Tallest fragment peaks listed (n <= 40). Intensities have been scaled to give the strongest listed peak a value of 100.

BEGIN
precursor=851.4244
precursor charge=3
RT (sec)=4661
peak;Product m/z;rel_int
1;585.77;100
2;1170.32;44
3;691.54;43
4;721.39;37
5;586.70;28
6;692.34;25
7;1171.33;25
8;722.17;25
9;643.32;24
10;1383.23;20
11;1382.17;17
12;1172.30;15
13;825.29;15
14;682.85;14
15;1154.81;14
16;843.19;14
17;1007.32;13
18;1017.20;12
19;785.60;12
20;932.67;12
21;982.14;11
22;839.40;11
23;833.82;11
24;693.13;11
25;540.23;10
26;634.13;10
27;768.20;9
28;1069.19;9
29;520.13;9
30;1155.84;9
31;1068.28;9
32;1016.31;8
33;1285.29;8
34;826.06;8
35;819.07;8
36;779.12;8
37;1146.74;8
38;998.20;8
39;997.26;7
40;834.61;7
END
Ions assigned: 585.77 -> y10++, 1170.32 -> y10, 691.54 -> b14++, 1171.33 -> y10 iso1, 643.32 -> y11++, 1382.17 -> b14, 1154.81 -> y22++, 843.19 -> y15++, 1007.32 -> y18++, 1017.20 -> b20++, 785.60 -> y14++, 982.14 -> b10, 634.13 -> b13++, 1069.19 -> a11, 520.13 -> y4, 1016.31 -> y8, 1285.29 -> y11, 1146.74 -> b22++
Call: DKPAGAPETDN[Deamidated]GLDPGYYAVFILK
Match probability: 80%
Other candidates: none

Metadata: Proteins were digested with trypsin. Tandem mass spectra were obtained by CID. The fragment scans are low resolution (about ±0.5 m/z).